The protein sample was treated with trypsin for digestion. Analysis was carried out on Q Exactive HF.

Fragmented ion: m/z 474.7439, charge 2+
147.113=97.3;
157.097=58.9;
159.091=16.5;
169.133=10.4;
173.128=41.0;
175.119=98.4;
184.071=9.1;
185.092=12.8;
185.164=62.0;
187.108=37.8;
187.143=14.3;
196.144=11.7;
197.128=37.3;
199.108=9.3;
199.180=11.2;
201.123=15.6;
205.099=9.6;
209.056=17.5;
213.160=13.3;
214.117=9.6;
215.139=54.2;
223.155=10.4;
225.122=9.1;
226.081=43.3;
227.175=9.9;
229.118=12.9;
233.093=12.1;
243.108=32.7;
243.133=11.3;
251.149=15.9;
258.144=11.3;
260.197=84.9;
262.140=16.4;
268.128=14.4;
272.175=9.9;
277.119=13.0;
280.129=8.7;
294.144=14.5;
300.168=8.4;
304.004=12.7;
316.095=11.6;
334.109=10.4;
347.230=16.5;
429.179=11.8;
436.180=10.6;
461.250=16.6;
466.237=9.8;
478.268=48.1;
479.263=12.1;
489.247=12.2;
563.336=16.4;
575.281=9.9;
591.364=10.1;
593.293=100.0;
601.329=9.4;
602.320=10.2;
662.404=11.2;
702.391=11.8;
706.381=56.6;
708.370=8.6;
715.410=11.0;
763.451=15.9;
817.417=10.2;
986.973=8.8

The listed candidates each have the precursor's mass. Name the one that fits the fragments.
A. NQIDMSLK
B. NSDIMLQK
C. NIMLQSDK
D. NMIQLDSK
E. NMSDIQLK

Candidate A.

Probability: 0.99
Interpreted peaks:
y1: 147.113
y2: 260.197
y3: 347.230
y4: 478.268
y5: 593.293
y6: 706.381
b2: 243.108
y5-18: 575.281
y7-17: 817.417
b2-17: 226.081
p-17(2+): 466.237
int(DMS-18): 316.095
int(DMS): 334.109